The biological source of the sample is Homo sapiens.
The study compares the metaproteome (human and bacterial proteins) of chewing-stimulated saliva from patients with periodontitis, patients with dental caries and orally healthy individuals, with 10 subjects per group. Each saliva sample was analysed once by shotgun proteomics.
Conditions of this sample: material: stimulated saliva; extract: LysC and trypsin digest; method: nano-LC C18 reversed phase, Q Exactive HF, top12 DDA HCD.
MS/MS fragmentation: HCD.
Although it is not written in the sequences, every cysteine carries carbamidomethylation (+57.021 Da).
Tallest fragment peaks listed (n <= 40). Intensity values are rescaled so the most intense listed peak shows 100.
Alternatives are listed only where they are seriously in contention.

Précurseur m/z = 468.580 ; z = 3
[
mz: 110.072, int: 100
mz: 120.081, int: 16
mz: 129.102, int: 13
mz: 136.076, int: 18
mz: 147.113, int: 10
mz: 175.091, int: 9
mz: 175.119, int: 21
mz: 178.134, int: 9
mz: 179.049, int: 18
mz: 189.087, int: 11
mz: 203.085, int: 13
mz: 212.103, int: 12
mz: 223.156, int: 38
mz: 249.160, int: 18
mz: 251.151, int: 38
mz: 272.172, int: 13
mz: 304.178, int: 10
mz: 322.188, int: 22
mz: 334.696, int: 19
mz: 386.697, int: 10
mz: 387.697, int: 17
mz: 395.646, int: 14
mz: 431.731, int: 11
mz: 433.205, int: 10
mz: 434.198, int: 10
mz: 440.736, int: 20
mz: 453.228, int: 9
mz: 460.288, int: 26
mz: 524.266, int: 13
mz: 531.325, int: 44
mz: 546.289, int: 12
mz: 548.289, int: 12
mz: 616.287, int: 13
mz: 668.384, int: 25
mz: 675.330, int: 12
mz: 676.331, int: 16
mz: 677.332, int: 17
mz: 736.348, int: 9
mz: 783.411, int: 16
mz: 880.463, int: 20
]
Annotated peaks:
- y1 +R, 175.119
- y4 +VVS, 460.288
- y5 +A, 531.325
- y6 +H, 668.384
- y6^2, 334.696
- y7 +N[+0.9840], 783.411
- y8 +P, 880.463
- y8^2, 440.736
- b2 +HL, 251.151
- b3 +A, 322.188
- b4 +M, 453.228
- b5 +A, 524.266
- b7 +PN[+0.9840], 736.348
- y8-18^2, 431.731
- b3-18, 304.178
- a2, 223.156
- internal-AM-28, 175.091
- internal-AM, 203.085
- immonium H, 110.072
Candidate peptides:
1. HLAMAPN[+0.9840]HAVVSR - confident
Chemical formula: C60H98N20O17S
Monoisotopic mass: 1402.7140 Da
Bonds covered: 9 of 12
Measured neutral mass: 1402.718 Da